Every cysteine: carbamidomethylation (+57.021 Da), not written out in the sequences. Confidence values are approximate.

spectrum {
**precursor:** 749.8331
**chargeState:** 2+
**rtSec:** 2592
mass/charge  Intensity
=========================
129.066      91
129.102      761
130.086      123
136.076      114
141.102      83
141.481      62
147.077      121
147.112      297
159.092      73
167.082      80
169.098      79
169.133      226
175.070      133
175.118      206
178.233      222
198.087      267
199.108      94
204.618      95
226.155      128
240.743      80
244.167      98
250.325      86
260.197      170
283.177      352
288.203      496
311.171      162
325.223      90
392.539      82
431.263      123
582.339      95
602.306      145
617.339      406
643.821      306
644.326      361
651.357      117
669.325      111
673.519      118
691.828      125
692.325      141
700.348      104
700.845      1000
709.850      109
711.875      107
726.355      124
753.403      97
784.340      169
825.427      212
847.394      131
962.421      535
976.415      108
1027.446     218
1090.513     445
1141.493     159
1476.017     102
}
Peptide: GGT(ph)LKDDDWGNIK
Reliability: 0.99
Molecular formula: C61H96N17O25P; Calculated monoisotopic mass: 1497.6501 Da; Precursor error: +1.0 ppm; Explained intensity: 57%; Backbone bonds with an ion: 8 of 12; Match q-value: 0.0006; Protein: Ubiquitin carboxyl-terminal hydrolase 14 (Usp14, Q9JMA1); Protein's organism: Mus musculus
Assignments: [(147.112, "y1"), (260.197, "y2"), (431.263, "y4"), (617.339, "y5"), (847.394, "y7"), (962.421, "y8"), (1090.513, "y9"), (602.306, "y10²⁺"), (129.102, "y1-H2O"), (130.086, "y1-NH3"), (643.821, "y11-H3PO4²⁺"), (198.087, "b3-H3PO4"), (311.171, "b4-H3PO4"), (669.325, "b7-H3PO4"), (784.340, "b8-H3PO4"), (1027.446, "b10-H3PO4"), (1141.493, "b11-H3PO4"), (700.845, "precursor-H3PO4²⁺"), (159.092, "imm. W"), (644.326, "y11-H3PO4²⁺+i")]

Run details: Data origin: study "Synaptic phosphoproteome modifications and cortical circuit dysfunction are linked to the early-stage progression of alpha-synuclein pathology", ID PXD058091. Sample: Mus musculus. The sample: strain: C57; material: sensorimotor cortex homogenate; treatment: alpha-synuclein preformed fibrils; time: 3 months post-injection; extract: phosphopeptide enrichment (PolyMAC). Protein digestion was performed with trypsin. Instrument and fragmentation method: Orbitrap Fusion Lumos, HCD.